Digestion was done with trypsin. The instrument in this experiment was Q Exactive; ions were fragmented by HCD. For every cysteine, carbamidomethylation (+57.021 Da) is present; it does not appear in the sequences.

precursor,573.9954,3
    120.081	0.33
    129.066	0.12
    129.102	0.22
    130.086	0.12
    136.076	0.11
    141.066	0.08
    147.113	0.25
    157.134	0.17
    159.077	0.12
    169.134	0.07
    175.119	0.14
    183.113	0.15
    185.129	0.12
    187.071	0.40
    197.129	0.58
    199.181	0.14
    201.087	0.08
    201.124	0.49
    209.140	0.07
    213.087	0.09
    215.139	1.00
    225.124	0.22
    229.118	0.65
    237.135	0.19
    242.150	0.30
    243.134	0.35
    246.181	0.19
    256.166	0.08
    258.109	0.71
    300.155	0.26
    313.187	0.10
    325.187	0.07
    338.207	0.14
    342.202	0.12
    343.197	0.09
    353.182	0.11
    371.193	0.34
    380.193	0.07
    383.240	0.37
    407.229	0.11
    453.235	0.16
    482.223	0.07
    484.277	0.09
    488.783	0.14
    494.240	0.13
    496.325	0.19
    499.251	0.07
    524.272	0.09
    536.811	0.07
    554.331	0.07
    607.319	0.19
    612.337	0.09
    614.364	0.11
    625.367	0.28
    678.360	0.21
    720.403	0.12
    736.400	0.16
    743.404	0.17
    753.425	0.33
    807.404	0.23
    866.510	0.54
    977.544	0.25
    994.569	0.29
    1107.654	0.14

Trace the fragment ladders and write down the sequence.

Since the precursor at m/z 573.9954 has charge 3+, its neutral mass is 1718.964 Da.

y ladder, starting at 19.018 for water plus a proton, read from the C-terminus:
y1 147.113: +128.095 = K
y2 246.181: +99.068 = V
y3 383.240: +137.059 = H
y4 496.325: +113.085 = L/I
y5 625.367: +129.042 = E
y6 753.425: +128.058 = Q
y7 866.510: +113.085 = L/I
y8 994.569: +128.059 = Q
y9 1107.654: +113.085 = L/I
MH+ minus the last y ion: 612.32 = a gap, not read here

Partial sequence: (612.32 Da)LQLQELHVK. Leu and Ile weigh the same, so both are written L.

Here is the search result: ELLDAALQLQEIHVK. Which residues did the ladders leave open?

ELLDAA accounts for the 612.32 gap (calc. 612.312).
Total: 1718.957 Da calculated, 1718.964 Da from the precursor.

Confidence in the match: confident, 99%
Assignments:
129.102  y1-H2O+
130.086  y1-NH3+
147.113  y1+
215.139  a2+
225.124  b2-H2O+
243.134  b2+
246.181  y2+
256.166  int(AAL)
258.109  int(DAA)
300.155  int(LDA)
313.187  y5++
338.207  b3-H2O+
342.202  int(LLD)
353.182  int(LQE-H2O)
371.193  int(LQE)
380.193  int(EIH)
383.240  y3+
453.235  b4-H2O+
484.277  int(LQEI)
488.783  y8-H2O++
496.325  y4+
499.251  int(QLQE)
524.272  b5-H2O+
554.331  y9++
625.367  y5+
736.400  y6-NH3+
753.425  y6+
866.510  y7+
977.544  y8-NH3+
994.569  y8+
1107.654  y9+